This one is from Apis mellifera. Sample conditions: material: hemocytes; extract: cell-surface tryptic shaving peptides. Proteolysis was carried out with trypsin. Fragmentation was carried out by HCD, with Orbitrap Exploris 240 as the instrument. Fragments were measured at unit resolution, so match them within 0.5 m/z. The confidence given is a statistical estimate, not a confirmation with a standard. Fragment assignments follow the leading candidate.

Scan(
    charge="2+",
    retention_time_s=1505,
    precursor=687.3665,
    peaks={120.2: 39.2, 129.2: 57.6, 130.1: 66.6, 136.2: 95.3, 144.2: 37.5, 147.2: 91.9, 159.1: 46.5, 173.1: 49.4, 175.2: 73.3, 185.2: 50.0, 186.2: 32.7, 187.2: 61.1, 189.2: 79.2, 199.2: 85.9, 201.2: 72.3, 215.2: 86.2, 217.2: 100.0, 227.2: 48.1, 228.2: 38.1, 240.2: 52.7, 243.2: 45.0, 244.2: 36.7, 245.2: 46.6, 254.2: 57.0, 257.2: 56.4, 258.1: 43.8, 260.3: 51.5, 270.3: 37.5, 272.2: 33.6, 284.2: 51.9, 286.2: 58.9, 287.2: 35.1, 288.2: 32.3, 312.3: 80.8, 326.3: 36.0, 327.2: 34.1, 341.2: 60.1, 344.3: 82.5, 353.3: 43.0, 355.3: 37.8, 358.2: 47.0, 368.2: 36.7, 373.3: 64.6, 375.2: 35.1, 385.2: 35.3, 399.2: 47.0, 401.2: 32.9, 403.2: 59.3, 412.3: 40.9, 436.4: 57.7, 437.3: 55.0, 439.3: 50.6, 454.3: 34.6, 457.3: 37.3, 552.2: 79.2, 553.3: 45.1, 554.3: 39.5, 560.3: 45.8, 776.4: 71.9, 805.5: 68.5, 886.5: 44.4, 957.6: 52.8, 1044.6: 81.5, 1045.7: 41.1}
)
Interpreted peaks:
147.2 y1
260.3 y2
373.3 y3
886.5 y7
957.6 y8
1044.6 y9
217.2 b2
129.2 y1-H2O
199.2 b2-H2O
312.3 b3-H2O
189.2 a2
1045.7 y9 M+1
Top hit: DTLSAEQQQLLK
Estimated confidence: very strong
Other possibilities: nothing close
Mods: none
Formula: C58H100N16O22
Theoretical neutral mass: 1372.7198 Da
Precursor error: -1.0 ppm
Bond coverage: 7 of 11
Source protein: Structural maintenance of chromosomes protein (410217, A0A7M7TF53)
Species: Apis mellifera
Neutral mass: 1372.718 Da
Order not shown by the fragments: D1-T2, E6-Q9